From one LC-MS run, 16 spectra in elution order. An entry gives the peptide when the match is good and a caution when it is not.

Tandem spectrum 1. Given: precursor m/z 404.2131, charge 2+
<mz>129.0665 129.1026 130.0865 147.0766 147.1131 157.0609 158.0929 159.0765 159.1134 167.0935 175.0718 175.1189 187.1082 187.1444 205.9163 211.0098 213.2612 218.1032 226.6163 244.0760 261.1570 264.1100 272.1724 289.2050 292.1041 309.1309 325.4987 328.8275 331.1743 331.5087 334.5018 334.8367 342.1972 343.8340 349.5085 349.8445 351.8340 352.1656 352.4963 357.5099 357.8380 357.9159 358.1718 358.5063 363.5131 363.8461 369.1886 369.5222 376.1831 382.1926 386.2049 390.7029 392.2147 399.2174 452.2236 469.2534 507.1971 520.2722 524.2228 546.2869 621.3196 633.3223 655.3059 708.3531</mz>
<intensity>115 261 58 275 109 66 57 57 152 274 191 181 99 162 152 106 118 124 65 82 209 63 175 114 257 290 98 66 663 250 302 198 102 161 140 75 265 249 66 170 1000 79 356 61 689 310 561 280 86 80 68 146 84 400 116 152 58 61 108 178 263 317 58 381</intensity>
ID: VSTQSASK, highly likely
Precursor mass error: -2.2 ppm
Share of listed intensity explained: 12%
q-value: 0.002
Order taken from the database: S5-S7
Fragment annotation: y1-H2O = 129.1026 | y1-NH3 = 130.0865 | y1 = 147.1131 | a2 = 159.1134 | b2 = 187.1082 | y4 = 392.2147 | y5 = 520.2722 | y6 = 621.3196 | y7 = 708.3531

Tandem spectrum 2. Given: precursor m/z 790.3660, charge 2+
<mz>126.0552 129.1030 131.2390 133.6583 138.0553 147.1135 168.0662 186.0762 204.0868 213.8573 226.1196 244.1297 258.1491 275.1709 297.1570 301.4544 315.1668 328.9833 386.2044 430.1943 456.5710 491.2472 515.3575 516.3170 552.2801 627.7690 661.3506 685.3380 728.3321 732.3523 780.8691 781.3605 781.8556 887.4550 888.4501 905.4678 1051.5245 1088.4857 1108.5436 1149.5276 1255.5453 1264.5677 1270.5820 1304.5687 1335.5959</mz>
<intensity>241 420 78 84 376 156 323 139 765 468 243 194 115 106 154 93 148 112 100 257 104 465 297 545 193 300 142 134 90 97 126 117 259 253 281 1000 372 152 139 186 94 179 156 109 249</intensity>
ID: DKADGSENTAVSEQK picked at isotope +1, almost certain
Share of listed intensity explained: 37%
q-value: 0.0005
Order taken from the database: G5-T9, A10-V11, S12-E13
Fragment annotation: y1-H2O = 129.1030 | y1 = 147.1135 | b2-H2O = 226.1196 | b2 = 244.1297 | y2-NH3 = 258.1491 | y2 = 275.1709 | b3-H2O = 297.1570 | b3 = 315.1668 | y3-H2O = 386.2044 | b4 = 430.1943 | y4 = 491.2472 | y6 = 661.3506 | y14 2+ = 732.3523 | prec-H2O 2+ = 780.8691 | prec-NH3 2+ = 781.3605 | prec-NH3 2+ M+1 = 781.8556 | b11 = 1088.4857 | y11 = 1149.5276 | y12 = 1264.5677 | b13 = 1304.5687 | y13 = 1335.5959

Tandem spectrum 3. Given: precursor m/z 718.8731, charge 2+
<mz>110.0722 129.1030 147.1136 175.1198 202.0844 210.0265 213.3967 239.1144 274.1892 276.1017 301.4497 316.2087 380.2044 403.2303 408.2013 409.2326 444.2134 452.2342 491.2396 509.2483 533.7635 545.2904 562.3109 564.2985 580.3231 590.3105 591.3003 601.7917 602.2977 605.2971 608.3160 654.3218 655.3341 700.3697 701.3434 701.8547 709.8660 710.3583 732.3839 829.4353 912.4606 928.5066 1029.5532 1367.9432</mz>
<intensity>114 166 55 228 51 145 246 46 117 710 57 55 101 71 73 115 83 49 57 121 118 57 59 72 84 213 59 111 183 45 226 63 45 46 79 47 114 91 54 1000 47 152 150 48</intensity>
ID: GVNHTVPPPEPHR, almost certain
Precursor mass error: -0.3 ppm
Share of listed intensity explained: 53%
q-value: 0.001
Order taken from the database: G1-H4, P8-E10, P11-H12
Fragment annotation: imm(H) = 110.0722 | a2 = 129.1030 | y1 = 175.1198 | internal HT = 239.1144 | a4 = 380.2044 | b4 = 408.2013 | y3 = 409.2326 | b5-H2O = 491.2396 | b5 = 509.2483 | a6 = 580.3231 | b6-H2O = 590.3105 | b6 = 608.3160 | prec-H2O 2+ = 709.8660 | prec-NH3 2+ = 710.3583 | y6 = 732.3839 | y7 = 829.4353 | y8 = 928.5066 | y9 = 1029.5532

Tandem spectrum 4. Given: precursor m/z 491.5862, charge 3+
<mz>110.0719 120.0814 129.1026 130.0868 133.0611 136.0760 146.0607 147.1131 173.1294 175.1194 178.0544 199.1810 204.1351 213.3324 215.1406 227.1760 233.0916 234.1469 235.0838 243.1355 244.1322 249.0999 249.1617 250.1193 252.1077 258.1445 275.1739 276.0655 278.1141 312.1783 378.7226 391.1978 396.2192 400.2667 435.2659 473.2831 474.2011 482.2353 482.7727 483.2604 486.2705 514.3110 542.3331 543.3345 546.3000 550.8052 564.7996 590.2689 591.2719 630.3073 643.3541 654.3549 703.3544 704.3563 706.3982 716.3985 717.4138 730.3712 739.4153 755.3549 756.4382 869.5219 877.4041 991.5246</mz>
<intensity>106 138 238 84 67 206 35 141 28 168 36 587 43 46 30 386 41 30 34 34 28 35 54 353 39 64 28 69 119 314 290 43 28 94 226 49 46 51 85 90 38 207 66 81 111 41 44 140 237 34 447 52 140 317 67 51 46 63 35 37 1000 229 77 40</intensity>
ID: KESHFQGIDGVQK, more likely than not
Fragment annotation: imm(H) = 110.0719 | imm(F) = 120.0814 | y1-H2O = 129.1026 | y1-NH3 = 130.0868 | y1 = 147.1131 | b2 = 258.1445 | y2 = 275.1739 | b4 = 482.2353 | y10 2+ = 564.7996 | b11-NH3 2+ = 591.2719 | y7 = 716.3985 | y9 = 991.5246

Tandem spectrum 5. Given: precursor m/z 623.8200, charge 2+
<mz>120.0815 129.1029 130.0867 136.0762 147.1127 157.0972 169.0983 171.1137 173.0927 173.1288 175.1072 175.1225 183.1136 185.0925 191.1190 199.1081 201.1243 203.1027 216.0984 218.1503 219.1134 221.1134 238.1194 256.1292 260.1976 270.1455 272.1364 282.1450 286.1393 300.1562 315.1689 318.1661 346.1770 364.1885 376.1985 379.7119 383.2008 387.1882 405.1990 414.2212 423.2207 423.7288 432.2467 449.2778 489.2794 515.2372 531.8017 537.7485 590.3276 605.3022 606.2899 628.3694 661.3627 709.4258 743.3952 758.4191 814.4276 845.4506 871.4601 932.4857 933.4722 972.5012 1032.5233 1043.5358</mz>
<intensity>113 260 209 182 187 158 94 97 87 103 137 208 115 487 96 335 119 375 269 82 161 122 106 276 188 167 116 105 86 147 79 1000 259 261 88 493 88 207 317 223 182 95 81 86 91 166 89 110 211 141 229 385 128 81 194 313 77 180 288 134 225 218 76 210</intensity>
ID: TTATGADPVDVAK picked at isotope +1, almost certain
Share of listed intensity explained: 30%
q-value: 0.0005
Order taken from the database: P8-V9, D10-V11
Fragment annotation: y1-H2O = 129.1029 | y1-NH3 = 130.0867 | y1 = 147.1127 | a2 = 175.1072 | b2-H2O = 185.0925 | y2-NH3 = 201.1243 | b2 = 203.1027 | y2 = 218.1503 | b3-H2O = 256.1292 | internal DVA = 286.1393 | y4 = 432.2467 | y6 = 628.3694 | y7 = 743.3952 | y8 = 814.4276 | y9 = 871.4601 | y10 = 972.5012 | y11 = 1043.5358

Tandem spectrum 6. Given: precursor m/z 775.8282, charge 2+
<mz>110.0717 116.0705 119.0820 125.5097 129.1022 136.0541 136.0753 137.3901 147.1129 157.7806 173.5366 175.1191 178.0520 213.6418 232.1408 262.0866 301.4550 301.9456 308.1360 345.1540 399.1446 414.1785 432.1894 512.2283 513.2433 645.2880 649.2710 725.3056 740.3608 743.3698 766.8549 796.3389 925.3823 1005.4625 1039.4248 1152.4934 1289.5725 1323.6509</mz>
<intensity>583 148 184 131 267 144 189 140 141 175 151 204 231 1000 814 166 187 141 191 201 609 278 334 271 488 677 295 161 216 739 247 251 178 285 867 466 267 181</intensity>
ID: TC[Carbamidomethyl]HLNEFAC[Carbamidomethyl]AN[Deamidated]GR, almost certain
Precursor mass error: +1.1 ppm
Share of listed intensity explained: 44%
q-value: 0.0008
Order taken from the database: A8-N11
Fragment annotation: imm(H) = 110.0717 | y1 = 175.1191 | y2 = 232.1408 | b2 = 262.0866 | b3 = 399.1446 | b4 = 512.2283 | y11 2+ = 645.2880 | y6 = 649.2710 | y12 2+ = 725.3056 | y7 = 796.3389 | y8 = 925.3823 | y9 = 1039.4248 | y11 = 1289.5725

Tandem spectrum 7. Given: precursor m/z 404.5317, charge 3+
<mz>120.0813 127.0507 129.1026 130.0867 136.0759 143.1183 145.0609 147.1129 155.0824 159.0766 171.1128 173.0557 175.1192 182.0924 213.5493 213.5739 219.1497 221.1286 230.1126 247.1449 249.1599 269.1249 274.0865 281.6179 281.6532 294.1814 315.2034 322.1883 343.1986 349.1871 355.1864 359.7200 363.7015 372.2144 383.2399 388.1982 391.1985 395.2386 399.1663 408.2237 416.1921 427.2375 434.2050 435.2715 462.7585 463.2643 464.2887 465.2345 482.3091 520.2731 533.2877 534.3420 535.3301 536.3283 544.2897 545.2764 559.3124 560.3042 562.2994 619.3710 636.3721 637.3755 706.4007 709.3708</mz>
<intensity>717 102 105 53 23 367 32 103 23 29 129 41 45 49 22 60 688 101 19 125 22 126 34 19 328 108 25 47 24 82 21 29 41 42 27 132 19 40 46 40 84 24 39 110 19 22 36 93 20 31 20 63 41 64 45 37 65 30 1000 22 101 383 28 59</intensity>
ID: GDDAFSHVHVK, highly likely
Precursor mass error: +0.2 ppm
Share of listed intensity explained: 19%
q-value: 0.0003
Order taken from the database: G1-D2, H9-V10
Fragment annotation: imm(F) = 120.0813 | y1-H2O = 129.1026 | y1-NH3 = 130.0867 | a2 = 145.0609 | y1 = 147.1129 | b2 = 173.0557 | y3 = 383.2399 | y7 2+ = 427.2375 | y8 2+ = 462.7585 | y8 2+ M+1 = 463.2643 | y4 = 482.3091 | y9 2+ = 520.2731 | y5 = 619.3710 | y6 = 706.4007

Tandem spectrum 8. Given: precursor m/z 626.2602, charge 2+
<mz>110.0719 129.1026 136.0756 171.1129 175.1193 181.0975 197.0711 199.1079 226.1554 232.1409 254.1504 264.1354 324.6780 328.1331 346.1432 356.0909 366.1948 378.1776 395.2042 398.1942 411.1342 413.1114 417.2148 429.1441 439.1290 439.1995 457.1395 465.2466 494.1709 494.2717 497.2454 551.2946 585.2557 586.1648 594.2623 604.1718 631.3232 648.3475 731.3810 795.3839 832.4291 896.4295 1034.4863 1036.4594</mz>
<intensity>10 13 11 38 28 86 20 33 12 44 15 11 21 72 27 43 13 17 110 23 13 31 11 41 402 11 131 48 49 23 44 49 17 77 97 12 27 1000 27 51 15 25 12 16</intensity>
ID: C[Pyro-carbamidomethyl]DPTM[Oxidation]PGVYGR, more likely than not
Fragment annotation: imm(Y) = 136.0756 | internal PT-CO = 171.1129 | y1 = 175.1193 | internal PT-H2O = 181.0975 | internal PT = 199.1079 | y2 = 232.1409 | internal PGV = 254.1504 | y6 2+ = 324.6780 | internal PTM[Oxidation]-H2O = 328.1331 | internal PTM[Oxidation] = 346.1432 | b3 = 356.0909 | y7-CH4SO 2+ = 366.1948 | y3-NH3 = 378.1776 | y3 = 395.2042 | y7 2+ = 398.1942 | internal PGVY = 417.2148 | a4 = 429.1441 | b4-H2O = 439.1290 | b4 = 457.1395 | y9-CH4SO 2+ = 465.2466 | y4 = 494.2717 | y9 2+ = 497.2454 | y5 = 551.2946 | b5-H2O = 586.1648 | prec-CH4SO 2+ = 594.2623 | b5 = 604.1718 | y6-NH3 = 631.3232 | y6 = 648.3475 | y7-CH4SO = 731.3810 | y7 = 795.3839 | y8-CH4SO = 832.4291 | y8 = 896.4295

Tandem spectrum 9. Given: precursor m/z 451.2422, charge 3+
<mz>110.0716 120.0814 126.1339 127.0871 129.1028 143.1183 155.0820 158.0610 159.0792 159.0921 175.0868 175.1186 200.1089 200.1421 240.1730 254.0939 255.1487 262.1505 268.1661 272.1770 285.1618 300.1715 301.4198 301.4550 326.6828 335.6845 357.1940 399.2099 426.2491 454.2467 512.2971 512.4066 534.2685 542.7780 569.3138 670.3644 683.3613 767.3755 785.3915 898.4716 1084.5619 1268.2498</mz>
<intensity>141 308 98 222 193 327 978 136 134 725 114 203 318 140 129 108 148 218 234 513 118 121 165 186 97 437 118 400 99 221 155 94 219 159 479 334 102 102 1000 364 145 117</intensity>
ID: PGIWIDTGIHSR, about even; alternatively PGIWIDTGLHSR, about even
The sequence fits with Ile and with Leu.
Fragment annotation (best match): imm(H) = 110.0716 | a2 = 127.0871 | b2 = 155.0820 | imm(W) = 159.0921 | y1 = 175.1186 | y3 2+ = 200.1089 | a3 = 240.1730 | y2 = 262.1505 | b3 = 268.1661 | internal IW-CO = 272.1770 | y5 2+ = 285.1618 | internal IW = 300.1715 | y6-H2O 2+ = 326.6828 | y6 2+ = 335.6845 | internal GIW = 357.1940 | y3 = 399.2099 | a4 = 426.2491 | b4 = 454.2467 | y4 = 512.2971 | y9-NH3 2+ = 534.2685 | y9 2+ = 542.7780 | y5 = 569.3138 | y6 = 670.3644 | y7-H2O = 767.3755 | y7 = 785.3915 | y8 = 898.4716 | y9 = 1084.5619

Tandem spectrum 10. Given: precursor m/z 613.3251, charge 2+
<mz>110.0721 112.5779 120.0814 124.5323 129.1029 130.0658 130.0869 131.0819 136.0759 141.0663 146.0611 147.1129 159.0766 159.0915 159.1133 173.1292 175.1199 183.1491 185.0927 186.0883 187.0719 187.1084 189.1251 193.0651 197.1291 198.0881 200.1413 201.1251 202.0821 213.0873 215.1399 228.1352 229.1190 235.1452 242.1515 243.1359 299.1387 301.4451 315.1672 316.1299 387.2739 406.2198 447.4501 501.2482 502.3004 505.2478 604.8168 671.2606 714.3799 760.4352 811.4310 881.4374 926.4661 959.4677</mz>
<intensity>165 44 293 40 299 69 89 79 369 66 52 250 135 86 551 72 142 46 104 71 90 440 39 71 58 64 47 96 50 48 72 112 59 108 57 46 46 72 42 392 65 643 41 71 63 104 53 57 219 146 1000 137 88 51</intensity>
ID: SVIDPPDVLDR, almost certain
Precursor mass error: +0.5 ppm
Share of listed intensity explained: 45%
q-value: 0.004
Order taken from the database: S1-V2, P6-D7, V8-D10
Fragment annotation: a2 = 159.1133 | y1 = 175.1199 | internal DP-CO = 185.0927 | b2 = 187.1084 | internal ID-CO = 201.1251 | internal DP = 213.0873 | internal ID = 229.1190 | y7 2+ = 406.2198 | y4 = 502.3004 | prec-NH3 2+ = 604.8168 | y6 = 714.3799 | y7 = 811.4310 | y8 = 926.4661

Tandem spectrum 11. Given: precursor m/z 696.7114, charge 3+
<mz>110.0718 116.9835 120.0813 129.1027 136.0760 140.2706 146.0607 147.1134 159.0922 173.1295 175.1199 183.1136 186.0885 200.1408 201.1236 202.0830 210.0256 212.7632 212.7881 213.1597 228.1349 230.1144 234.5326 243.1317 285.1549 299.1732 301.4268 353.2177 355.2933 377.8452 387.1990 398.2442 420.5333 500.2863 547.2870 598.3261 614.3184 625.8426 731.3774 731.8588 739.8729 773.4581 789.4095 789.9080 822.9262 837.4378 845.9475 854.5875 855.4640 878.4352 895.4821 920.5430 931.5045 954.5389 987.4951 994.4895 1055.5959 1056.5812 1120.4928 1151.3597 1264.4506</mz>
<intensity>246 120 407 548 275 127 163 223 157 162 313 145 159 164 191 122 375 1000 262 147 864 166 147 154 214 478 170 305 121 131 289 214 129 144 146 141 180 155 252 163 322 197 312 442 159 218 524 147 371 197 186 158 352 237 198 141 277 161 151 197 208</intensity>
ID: LNAVIVNN[Deamidated]GHTVQINLPDR, more likely than not; alternatively LNAVIVN[Deamidated]NGHTVQINLPDR, less likely
Same sequence; the site is what is uncertain.
Fragment annotation (best match): imm(H) = 110.0718 | y1 = 175.1199 | a2 = 200.1408 | b2 = 228.1349 | internal NAV = 285.1549 | b3 = 299.1732 | y3 = 387.1990 | b4 = 398.2442 | y4 = 500.2863 | y5 = 614.3184 | y13 2+ = 739.8729 | y14 2+ = 789.4095 | y14 2+ M+1 = 789.9080 | y15-NH3 2+ = 837.4378 | y15 2+ = 845.9475 | y7 = 855.4640 | y16 2+ = 895.4821 | y8 = 954.5389 | y9 = 1055.5959

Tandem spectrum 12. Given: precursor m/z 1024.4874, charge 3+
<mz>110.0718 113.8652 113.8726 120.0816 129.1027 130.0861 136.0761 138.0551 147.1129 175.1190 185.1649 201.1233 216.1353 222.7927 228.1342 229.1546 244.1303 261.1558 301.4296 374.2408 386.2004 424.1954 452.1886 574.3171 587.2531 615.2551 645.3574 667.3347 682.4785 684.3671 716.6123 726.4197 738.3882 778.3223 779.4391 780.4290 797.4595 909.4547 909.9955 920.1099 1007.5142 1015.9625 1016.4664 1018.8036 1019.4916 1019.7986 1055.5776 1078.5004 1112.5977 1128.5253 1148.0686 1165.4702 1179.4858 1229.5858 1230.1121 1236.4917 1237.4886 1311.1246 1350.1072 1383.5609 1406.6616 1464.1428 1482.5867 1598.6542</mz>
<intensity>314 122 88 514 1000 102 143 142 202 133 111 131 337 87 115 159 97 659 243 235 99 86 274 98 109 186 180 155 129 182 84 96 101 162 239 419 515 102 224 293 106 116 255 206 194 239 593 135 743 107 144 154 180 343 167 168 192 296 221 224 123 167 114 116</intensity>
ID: DAQHYYNSE[Carbamidomethyl]AFGVDFSKPEIAAAEINK, less likely
Fragment annotation: imm(H) = 110.0718 | imm(F) = 120.0816 | y1-H2O = 129.1027 | y1-NH3 = 130.0861 | imm(Y) = 136.0761 | y1 = 147.1129 | y2-NH3 = 244.1303 | y2 = 261.1558 | y3 = 374.2408 | a4 = 424.1954 | b4 = 452.1886 | y5 = 574.3171 | b5 = 615.2551 | y6 = 645.3574 | b6 = 778.3223 | prec-NH3 3+ = 1018.8036 | y10 = 1055.5776 | b10 = 1236.4917 | b10 M+1 = 1237.4886 | b11 = 1383.5609

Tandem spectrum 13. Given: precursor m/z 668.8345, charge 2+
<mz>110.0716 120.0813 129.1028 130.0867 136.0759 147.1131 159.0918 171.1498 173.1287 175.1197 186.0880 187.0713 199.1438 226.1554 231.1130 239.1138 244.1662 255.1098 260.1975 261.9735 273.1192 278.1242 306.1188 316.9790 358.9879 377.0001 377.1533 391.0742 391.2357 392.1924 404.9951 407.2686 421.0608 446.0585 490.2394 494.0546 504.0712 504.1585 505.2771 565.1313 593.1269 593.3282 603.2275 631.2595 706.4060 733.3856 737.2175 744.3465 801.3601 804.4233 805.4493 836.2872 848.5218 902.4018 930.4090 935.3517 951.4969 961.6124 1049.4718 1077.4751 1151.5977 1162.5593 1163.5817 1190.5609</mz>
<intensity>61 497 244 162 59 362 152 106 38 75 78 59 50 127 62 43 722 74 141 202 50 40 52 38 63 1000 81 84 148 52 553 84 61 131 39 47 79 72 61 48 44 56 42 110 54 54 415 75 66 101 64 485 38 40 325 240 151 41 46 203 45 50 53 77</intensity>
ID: M[Oxidation]C[Carbamidomethyl]E[Dehydrated]LVLGEFLK, highly likely
Precursor mass error: -1.7 ppm
Share of listed intensity explained: 27%
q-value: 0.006
Order taken from the database: M1-V5
Fragment annotation: imm(F) = 120.0813 | y1-H2O = 129.1028 | y1-NH3 = 130.0867 | y1 = 147.1131 | y2 = 260.1975 | y3 = 407.2686 | y5 = 593.3282 | b5 = 631.2595 | b6 = 744.3465 | b7 = 801.3601 | b8 = 930.4090 | b9 = 1077.4751 | a10 = 1162.5593 | b10 = 1190.5609

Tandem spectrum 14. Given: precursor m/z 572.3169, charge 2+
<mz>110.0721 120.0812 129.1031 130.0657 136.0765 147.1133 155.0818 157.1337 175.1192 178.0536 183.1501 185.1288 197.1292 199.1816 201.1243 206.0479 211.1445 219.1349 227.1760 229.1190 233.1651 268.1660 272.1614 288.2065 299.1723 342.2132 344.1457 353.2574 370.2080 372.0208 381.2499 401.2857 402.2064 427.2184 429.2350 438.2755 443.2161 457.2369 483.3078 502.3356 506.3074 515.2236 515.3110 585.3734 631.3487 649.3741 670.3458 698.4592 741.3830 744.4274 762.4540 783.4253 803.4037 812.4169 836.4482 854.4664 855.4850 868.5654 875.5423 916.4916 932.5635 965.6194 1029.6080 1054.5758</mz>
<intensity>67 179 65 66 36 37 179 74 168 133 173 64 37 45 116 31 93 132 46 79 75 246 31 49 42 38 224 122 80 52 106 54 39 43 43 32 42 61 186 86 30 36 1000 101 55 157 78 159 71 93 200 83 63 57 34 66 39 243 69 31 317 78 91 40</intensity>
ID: IDDLVGGLAALS, highly likely
Precursor mass error: +0.8 ppm
Share of listed intensity explained: 14%
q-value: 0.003
Order taken from the database: I1-D2, V5-G7, L11-S12
Fragment annotation: a2 = 201.1243 | y2 = 219.1349 | b2 = 229.1190 | y3-H2O = 272.1614 | b3 = 344.1457 | a4 = 429.2350 | b4 = 457.2369 | b7 = 670.3458 | b8 = 783.4253 | b9-H2O = 836.4482 | b9 = 854.4664

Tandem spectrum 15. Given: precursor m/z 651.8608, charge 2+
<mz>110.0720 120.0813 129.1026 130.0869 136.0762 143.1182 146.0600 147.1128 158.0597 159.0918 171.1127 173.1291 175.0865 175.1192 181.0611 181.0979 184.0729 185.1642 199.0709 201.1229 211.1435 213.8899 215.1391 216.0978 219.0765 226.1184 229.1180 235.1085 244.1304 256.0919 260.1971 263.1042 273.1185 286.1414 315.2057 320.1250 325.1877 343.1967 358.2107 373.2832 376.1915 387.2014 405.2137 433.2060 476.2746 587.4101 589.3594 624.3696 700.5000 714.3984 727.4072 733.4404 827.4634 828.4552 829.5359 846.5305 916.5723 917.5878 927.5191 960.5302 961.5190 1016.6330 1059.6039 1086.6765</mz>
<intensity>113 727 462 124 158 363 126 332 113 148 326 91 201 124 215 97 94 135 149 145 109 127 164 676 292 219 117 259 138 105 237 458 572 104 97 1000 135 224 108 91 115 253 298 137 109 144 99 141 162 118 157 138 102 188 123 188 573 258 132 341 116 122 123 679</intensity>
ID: S[Formyl]KVEEILSELK, about even; alternatively [Formyl]-SKVEEILSELK, less likely
Same sequence; the site is what is uncertain.
Fragment annotation (best match): y1-H2O = 129.1026 | y1-NH3 = 130.0869 | y1 = 147.1128 | b2-H2O = 226.1184 | b2 = 244.1304 | y2 = 260.1971 | a3 = 315.2057 | b3-H2O = 325.1877 | b3 = 343.1967 | y4 = 476.2746 | y5 = 589.3594 | b7 = 827.4634 | y8 = 960.5302 | y9 = 1059.6039

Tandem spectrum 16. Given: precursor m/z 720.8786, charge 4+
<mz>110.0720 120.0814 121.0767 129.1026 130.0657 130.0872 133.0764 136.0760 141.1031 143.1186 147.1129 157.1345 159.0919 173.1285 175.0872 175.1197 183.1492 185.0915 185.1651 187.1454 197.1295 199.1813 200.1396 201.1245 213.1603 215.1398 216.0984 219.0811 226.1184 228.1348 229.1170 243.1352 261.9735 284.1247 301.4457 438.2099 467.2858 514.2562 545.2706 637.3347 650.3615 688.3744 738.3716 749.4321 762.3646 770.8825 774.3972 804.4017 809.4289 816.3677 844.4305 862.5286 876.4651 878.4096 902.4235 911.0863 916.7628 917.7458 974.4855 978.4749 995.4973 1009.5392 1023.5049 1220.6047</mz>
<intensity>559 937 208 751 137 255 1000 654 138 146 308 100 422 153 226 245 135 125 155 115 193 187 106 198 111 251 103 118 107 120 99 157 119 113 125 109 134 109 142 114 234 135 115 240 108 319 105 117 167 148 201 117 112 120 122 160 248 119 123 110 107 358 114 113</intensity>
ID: SHNVIVVIAM[Oxidation]LFPADFTPEVHVSVDK, highly likely
Precursor mass error: -1.3 ppm
Share of listed intensity explained: 37%
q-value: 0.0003
Order taken from the database: S1-V4, I5-V6, M10-L11, P13-T17, P18-D25
Fragment annotation: imm(H) = 110.0720 | imm(F) = 120.0814 | y1-H2O = 129.1026 | y1-NH3 = 130.0872 | y1 = 147.1129 | internal PAD = 284.1247 | b4 = 438.2099 | b9 2+ = 467.2858 | y14 3+ = 514.2562 | b6 = 650.3615 | b7 = 749.4321 | y14-NH3 2+ = 762.3646 | y14 2+ = 770.8825 | y15 2+ = 844.4305 | b8 = 862.5286 | y17 2+ = 974.4855 | y9 = 1009.5392

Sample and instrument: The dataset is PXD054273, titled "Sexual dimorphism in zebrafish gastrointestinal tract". The sample analysed here came from Danio rerio. Conditions of this sample: material: gastrointestinal tract. For digestion, trypsin was used. Instrument used: Q Exactive HF. Fragmentation used: HCD.